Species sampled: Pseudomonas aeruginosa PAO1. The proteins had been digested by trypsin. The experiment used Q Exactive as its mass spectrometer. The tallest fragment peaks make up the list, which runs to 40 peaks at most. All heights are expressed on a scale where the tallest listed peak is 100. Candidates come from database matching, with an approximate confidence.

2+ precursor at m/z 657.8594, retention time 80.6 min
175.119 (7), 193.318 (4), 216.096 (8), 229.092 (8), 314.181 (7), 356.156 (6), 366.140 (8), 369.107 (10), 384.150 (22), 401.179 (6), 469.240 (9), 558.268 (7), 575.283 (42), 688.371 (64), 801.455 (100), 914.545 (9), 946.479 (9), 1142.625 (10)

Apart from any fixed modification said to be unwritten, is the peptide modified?
None.

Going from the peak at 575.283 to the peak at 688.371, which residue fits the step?
Gap 113.088: leucine or isoleucine (L/I), residue mass 113.084.

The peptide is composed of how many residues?
A total of 13 residues.

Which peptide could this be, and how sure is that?
ATGGNILLNTQGR
Conf.: 99%

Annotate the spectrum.
175.12,y1
575.28,y5
688.37,y6
801.46,y7
914.55,y8
1142.63,y11
401.18,b5
558.27,y5-NH3
384.15,b5-NH3
216.10,int(NT)
229.09,int(GGN)

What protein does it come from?
Branched chain amino acid ABC transporter ATP binding protein (PA4910, Q9HUQ3), residues 57 to 69.

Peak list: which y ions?
y1, y5, y6, y7, y8 and y11.

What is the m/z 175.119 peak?
Ion: y1. m/z: 175.119. Corresponds to the last residue (R), charge 1+.

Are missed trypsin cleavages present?
No.